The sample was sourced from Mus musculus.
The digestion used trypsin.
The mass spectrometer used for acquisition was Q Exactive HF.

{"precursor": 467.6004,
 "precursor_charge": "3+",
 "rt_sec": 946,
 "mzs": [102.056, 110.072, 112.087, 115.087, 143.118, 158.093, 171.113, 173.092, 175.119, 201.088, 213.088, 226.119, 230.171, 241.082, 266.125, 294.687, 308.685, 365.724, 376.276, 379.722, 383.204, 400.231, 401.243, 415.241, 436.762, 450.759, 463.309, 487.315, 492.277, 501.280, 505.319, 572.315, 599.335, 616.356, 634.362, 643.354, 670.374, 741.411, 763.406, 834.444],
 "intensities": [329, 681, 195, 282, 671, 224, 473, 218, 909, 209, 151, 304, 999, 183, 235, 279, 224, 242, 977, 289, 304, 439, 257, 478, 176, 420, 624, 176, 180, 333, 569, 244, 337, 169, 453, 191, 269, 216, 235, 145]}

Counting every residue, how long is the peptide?
11 residues in total.

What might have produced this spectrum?
[TMT6plex]-RTEAAAATPQR
Conf.: 99%

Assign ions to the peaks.
102.056 is immonium E, 112.087 is immonium R-NH3, 158.093 is y1-NH3, 175.119 is y1, 230.171 is tag ion, 308.685 is b3++, 379.722 is b5++, 383.204 is y3-NH3, 400.231 is y3, 415.241 is b6++, 450.759 is b7++, 487.315 is b2, 492.277 is b8-H2O++, 501.280 is y4, 572.315 is y5, 599.335 is b3-NH3, 616.356 is b3, 643.354 is y6, 670.374 is b4-NH3, 741.411 is b5-NH3

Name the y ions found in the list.
y1, y3, y4, y5 and y6.